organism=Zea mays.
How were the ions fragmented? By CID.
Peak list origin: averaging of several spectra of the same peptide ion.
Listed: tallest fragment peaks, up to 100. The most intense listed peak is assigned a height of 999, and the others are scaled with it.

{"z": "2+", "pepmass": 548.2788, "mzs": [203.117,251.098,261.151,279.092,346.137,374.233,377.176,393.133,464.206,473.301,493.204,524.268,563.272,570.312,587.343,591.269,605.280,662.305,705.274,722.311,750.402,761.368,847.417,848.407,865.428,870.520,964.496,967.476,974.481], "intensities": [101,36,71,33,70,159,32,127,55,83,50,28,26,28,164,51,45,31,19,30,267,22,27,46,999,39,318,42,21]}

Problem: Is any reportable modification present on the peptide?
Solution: No modifications to list.

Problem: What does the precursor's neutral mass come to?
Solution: Multiplying (m/z − 1.00728) by 2 gives a neutral mass of 1094.543 Da.

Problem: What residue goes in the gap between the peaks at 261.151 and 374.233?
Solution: The separation is 113.082, consistent with leucine or isoleucine (L/I) at residue mass 113.084.

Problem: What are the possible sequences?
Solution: MVDYNVLGGK
Match confidence: confident, 99%

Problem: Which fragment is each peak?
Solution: 203.117 a2 | 251.098 int(DY-28) | 261.151 y3 | 279.092 int(DY) | 346.137 b3 | 374.233 y4 | 377.176 int(YNV) | 393.133 int(DYN) | 473.301 y5 | 570.312 y6-17 | 587.343 y6 | 705.274 b6-17 | 722.311 b6 | 750.402 y7 | 847.417 y8-18 | 848.407 y8-17 | 865.428 y8 | 964.496 y9

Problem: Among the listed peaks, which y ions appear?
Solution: y3, y4, y5, y6, y7, y8 and y9.

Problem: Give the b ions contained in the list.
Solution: b3 and b6.

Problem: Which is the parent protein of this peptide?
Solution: Farnesyl pyrophosphate synthase (FPS, P49353), residues 46 to 55.

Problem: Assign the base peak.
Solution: The peak at m/z 865.428 comes from y8, that is, the last 8 residues (DYNVLGGK), charge 1+.